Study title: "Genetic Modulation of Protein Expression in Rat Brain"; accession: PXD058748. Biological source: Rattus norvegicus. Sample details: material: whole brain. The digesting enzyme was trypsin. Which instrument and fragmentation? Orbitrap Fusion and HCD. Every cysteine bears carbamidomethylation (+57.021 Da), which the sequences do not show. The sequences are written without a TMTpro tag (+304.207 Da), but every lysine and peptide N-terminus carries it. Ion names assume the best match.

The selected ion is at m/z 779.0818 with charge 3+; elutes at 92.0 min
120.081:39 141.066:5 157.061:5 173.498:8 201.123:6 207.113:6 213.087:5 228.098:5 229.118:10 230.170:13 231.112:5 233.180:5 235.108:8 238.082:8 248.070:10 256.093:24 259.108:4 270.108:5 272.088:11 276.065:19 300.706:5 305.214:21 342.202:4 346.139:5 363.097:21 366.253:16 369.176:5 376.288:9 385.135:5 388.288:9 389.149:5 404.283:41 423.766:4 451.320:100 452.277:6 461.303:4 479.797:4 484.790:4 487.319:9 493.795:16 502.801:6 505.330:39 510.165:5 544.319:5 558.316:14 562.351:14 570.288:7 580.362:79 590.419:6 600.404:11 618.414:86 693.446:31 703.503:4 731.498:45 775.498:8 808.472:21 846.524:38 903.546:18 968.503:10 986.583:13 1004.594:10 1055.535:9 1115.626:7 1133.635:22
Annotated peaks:
  451.320 y1+ +K
  580.362 y2+ +E
  693.446 y3+ +L
  808.472 y4+ +D
  968.503 y5+ +C
  1055.535 y6+ +S
  404.283 b1+ +V
  505.330 b2+ +T
  618.414 b3+ +L
  731.498 b4+ +L
  846.524 b5+ +D
  903.546 b6+ +G
  1004.594 b7+ +T
  1133.635 b8+ +E
  562.351 y2-H2O+
  487.319 b2-H2O+
  600.404 b3-H2O+
  986.583 b7-H2O+
  1115.626 b8-H2O+
  376.288 a1+
  590.419 a3+
  703.503 a4+
  201.123 int(LD-CO)
  207.113 int(FS-CO)
  229.118 int(LD)
  235.108 int(FS)
  248.070 int(SC)
  276.065 int(CD)
  342.202 int(LLD)
  363.097 int(SCD)
  389.149 int(CDL)
  510.165 int(FSCD)
  120.081 F immonium
  305.214 whole tag
Top hit: VTLLDGTEFSCDLEK 99%
Theoretical neutral mass: 2334.2274 Da | Explained intensity: 78% | From protein: Erythrocyte membrane protein band 4.1-like 2 (Epb41l2, A0A0G2K162) | Taxon: Rattus norvegicus | Stretches of unproven order: none